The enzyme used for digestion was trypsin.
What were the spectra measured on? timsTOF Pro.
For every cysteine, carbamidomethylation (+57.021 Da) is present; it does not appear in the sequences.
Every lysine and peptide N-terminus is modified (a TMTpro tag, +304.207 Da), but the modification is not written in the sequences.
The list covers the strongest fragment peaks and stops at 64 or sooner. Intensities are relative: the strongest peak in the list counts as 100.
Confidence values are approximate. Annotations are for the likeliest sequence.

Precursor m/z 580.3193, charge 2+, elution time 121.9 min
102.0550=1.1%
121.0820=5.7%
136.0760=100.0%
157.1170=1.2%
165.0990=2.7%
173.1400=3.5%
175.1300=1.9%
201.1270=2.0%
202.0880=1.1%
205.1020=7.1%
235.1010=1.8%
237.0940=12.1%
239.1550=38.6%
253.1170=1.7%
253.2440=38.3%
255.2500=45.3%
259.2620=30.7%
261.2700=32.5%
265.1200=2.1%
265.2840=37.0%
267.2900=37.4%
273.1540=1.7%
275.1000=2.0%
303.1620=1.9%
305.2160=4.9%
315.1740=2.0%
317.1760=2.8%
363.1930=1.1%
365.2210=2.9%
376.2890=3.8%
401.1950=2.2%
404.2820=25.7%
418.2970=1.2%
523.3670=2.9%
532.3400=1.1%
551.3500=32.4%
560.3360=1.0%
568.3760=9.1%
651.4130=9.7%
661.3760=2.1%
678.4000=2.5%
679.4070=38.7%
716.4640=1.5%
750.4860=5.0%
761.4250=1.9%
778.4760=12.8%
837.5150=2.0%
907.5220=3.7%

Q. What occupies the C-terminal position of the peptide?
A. That is alanine (A).

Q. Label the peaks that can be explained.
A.
136.0760  imm. Y
679.4070  b3
551.3500  b2
404.2820  b1
778.4760  b4
651.4130  a3
750.4860  a4
305.2160  whole tag
376.2890  a1
907.5220  b5
253.1170  y2
102.0550  imm. E

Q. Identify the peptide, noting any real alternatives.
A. VFQVEYA (confidence 0.90)

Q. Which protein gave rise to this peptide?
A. Proteasome subunit alpha type (Psma3, A0A9J7GW96), residues 59 to 65; the same sequence is also encoded elsewhere (other genes: 1).

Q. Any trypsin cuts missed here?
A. None present.

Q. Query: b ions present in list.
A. b1, b2, b3, b4 and b5.